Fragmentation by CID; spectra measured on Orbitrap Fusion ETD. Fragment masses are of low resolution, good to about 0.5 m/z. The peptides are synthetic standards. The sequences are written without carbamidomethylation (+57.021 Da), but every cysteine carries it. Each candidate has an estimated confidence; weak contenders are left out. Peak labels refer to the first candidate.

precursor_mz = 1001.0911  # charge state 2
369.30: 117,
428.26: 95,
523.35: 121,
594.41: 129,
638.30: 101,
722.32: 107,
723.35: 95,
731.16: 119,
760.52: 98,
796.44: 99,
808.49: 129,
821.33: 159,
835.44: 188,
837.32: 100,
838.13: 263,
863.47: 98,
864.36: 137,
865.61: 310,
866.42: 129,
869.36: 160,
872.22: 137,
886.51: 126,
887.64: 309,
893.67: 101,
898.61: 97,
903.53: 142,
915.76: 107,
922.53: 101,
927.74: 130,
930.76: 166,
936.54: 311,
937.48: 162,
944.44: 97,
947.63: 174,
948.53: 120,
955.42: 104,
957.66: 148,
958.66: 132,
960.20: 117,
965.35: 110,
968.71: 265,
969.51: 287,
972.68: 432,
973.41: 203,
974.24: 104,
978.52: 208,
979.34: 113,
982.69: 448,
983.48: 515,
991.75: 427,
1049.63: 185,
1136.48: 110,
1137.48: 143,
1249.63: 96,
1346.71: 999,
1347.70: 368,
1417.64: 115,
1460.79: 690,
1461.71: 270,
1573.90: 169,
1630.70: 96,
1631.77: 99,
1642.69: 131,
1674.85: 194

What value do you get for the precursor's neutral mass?
In daltons, 2000.168, from (m/z − 1.00728) × 2.

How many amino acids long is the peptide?
18 amino acid residues.

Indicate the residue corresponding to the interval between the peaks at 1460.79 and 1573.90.
Taking the difference yields 113.11, in agreement with leucine or isoleucine (L/I), residue mass 113.08.

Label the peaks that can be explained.
- y12, 1346.71
- y13, 1460.79
- p-H2O^2+, 991.75
- y12 M+1, 1347.70
- y8, 936.54
- y16^2+, 887.64
- y13 M+1, 1461.71
- y15^2+, 838.13
- y15, 1674.85
- y7, 835.44
- y9, 1049.63
- y14, 1573.90
- y8 M+1, 937.48
- b8-H2O, 821.33
- y5, 594.41
- b5-H2O, 523.35
- y13^2+, 731.16
- y6, 722.32
- b6-NH3, 638.30
- y11, 1249.63
- b4, 428.26

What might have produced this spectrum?
  NLVTINPSIITLKYGNLK	0.99